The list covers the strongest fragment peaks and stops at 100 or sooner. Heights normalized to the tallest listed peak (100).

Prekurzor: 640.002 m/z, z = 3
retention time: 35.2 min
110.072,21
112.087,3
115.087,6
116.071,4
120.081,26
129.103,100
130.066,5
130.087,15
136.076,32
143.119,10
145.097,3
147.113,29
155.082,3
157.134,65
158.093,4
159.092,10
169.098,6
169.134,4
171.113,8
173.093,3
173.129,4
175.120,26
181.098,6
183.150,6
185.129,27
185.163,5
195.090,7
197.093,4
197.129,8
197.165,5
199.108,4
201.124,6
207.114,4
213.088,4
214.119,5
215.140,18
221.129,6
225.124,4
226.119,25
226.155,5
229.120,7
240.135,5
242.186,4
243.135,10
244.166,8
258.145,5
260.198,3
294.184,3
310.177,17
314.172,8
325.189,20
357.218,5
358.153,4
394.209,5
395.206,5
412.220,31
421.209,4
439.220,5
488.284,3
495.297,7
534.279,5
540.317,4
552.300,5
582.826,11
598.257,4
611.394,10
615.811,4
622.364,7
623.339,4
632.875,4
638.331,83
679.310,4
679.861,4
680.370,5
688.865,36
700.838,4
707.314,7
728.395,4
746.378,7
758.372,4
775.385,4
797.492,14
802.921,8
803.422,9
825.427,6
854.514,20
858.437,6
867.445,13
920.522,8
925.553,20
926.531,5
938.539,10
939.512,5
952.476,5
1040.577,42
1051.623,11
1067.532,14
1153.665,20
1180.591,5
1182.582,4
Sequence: ALEIDPDNRDVKLEYK - firm
PTMs: none | Calculated mass: 1916.9844 Da | Bond coverage: 9 of 15 | Residues the ladder does not order: A1-L2, P6-D7, N8-K12
Marked peaks:
129.103,y_1-H2O
157.134,a_2
688.865,y_11^2
136.076,imm(Y)
147.113,y_1
185.129,b_2
310.177,y_2
130.087,y_1-NH3
867.445,y_14^2
582.826,y_9^2
803.422,y_13^2+i
314.172,b_3
802.921,y_13^2
746.378,y_12^2
858.437,y_14-H2O^2
552.300,y_4
439.220,y_3
679.861,y_11-H2O^2
421.209,y_3-H2O
598.257,int PDNRD
112.087,imm(R-NH3)

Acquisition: The sample was digested using trypsin. The experiment used HCD for fragmentation.